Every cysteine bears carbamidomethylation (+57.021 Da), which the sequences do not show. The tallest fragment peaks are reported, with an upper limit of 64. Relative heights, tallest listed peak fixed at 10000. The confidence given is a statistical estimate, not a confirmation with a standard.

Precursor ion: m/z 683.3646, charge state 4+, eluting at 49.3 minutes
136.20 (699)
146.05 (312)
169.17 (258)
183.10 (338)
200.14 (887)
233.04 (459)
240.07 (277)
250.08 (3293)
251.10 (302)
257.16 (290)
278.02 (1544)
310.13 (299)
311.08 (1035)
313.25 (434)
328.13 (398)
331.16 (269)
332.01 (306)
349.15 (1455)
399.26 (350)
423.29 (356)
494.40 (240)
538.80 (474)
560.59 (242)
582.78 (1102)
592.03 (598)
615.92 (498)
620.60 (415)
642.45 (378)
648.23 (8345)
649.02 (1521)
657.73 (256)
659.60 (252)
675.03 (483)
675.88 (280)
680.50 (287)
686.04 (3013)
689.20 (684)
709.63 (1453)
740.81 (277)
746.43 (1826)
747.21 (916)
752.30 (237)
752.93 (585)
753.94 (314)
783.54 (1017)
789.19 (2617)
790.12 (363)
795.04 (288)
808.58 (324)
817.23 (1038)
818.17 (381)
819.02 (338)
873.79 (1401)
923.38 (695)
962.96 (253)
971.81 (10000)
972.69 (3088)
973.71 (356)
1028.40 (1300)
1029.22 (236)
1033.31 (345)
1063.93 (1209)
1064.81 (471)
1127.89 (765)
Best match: NYAQQALPVLQQHYAHAQRLPGAR, 99%
Chemical formula: C121H188N40O33; Calculated mass: 2729.4262 Da; Precursor mass error: +1.1 ppm; Matched intensity: 65%; Bonds covered: 9 of 23; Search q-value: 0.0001; Neutral mass: 2729.429 Da; Order not fixed by the main ion series: N1-Y2, P8-V9, Q12-H13, Y14-R24
Fragment matches: 752.93 -> y13^2; 817.23 -> y14^2; 873.79 -> y15^2; 582.78 -> y15^3; 971.81 -> y17^2; 648.23 -> y17^3; 1028.40 -> y18^2; 686.04 -> y18^3; 1063.93 -> y19^2; 709.63 -> y19^3; 278.02 -> b2; 349.15 -> b3; 789.19 -> b7; 746.43 -> b13^2; 331.16 -> b3-H2O; 332.01 -> b3-NH3; 250.08 -> a2; 136.20 -> immonium Y; 790.12 -> b7+i

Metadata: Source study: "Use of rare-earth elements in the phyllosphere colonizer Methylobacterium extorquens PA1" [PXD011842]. In terms of species, the sample is from Methylorubrum extorquens PA1. Experimental condition: strain: PA1; material: bacterial cells; setting: in planta (Arabidopsis thaliana phyllosphere). Enzyme used for proteolysis: trypsin. Mass spectrometer: Orbitrap Fusion. Fragmentation method: HCD. Fragment m/z values are accurate only to about 0.5.